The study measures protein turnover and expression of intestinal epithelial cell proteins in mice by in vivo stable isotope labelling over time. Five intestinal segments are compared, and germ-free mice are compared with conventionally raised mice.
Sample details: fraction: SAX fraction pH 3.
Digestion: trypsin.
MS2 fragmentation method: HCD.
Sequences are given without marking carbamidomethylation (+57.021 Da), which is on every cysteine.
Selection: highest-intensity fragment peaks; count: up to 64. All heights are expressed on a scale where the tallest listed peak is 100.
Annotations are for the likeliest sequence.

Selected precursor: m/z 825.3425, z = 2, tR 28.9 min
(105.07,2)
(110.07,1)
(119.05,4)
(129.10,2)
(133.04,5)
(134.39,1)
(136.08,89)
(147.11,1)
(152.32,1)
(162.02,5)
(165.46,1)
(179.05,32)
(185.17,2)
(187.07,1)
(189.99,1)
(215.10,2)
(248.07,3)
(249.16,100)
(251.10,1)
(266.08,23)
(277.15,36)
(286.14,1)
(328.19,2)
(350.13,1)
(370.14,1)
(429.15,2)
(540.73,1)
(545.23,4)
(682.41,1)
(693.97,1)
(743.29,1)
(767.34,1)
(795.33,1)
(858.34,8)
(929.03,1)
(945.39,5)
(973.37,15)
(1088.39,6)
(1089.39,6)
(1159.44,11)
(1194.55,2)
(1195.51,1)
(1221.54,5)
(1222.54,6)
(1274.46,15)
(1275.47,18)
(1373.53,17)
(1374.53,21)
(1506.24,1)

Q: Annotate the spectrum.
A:
133.04: imm. C(cam)
136.08: imm. Y
179.05: y1
187.07: int(DA)
215.10: int(VD)
248.07: y2-H2O
249.16: a2
251.10: int(YS)
266.08: y2
277.15: b2
286.14: int(VDA)
328.19: int(IVD)
350.13: int(GEY)
429.15: y3
858.34: y7
973.37: y8
1088.39: y9
1089.39: y9 isotope
1159.44: y10
1221.54: b11
1222.54: b11 isotope
1274.46: y11
1275.47: y11 isotope
1373.53: y12
1374.53: y12 isotope

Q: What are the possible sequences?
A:
1) YIVDADDRSGEYSC (very strong)